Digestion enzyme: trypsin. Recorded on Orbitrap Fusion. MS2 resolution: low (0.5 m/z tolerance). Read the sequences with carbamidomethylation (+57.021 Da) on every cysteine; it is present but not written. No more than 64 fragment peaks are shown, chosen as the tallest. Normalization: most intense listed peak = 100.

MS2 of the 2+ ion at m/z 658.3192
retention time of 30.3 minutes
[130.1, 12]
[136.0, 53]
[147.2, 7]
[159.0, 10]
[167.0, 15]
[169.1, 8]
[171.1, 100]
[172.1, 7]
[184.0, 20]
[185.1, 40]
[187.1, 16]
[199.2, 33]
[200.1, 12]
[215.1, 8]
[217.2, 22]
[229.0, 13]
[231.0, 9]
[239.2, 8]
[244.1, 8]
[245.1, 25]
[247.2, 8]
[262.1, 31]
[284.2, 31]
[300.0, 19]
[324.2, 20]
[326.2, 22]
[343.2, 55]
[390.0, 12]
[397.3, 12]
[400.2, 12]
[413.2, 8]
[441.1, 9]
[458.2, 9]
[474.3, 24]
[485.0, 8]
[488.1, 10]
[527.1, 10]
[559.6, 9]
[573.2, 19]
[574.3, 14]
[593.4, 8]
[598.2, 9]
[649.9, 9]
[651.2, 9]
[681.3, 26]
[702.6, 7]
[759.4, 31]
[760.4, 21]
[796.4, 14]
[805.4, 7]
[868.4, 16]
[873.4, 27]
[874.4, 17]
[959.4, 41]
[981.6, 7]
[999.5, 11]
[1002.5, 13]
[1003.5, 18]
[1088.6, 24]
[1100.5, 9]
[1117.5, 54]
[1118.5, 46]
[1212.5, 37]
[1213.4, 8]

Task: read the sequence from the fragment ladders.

Precursor m/z 658.3192, charge 2+, neutral mass 1314.624 Da.

y series, C-terminal end first, starting from the mass of water plus a proton (19.018):
y ion 343.2: +324.2 = a gap (residues unknown)
y ion 474.3: +131.1 = M
y ion 573.2: +98.9 = V
y ion 702.6: +129.4 = E
y ion 759.4: +56.8 = G
y ion 873.4: +114.0 = N
y ion 1002.5: +129.1 = E
y ion 1117.5: +115.0 = D
Gap from the last y ion to MH+: 198.1 = tentatively P + T, or V + V, order unknown

Putting the steps together: [198.1]DENGEVM[324.2]. This is not a full sequence.

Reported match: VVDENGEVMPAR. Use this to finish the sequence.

VV accounts for the 198.1 gap (calc. 198.137).
PAR accounts for the 324.2 gap (calc. 324.191).
Calculated mass 1314.624 Da; observed 1314.624 Da.

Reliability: almost certain
Ion assignments: 171.1 [a2], 199.2 [b2], 326.2 [y3-NH3], 343.2 [y3], 474.3 [y4], 573.2 [y5], 702.6 [y6], 759.4 [y7], 873.4 [y8], 874.4 [y8 13C], 1002.5 [y9], 1100.5 [y10-NH3], 1117.5 [y10], 1118.5 [y10 13C]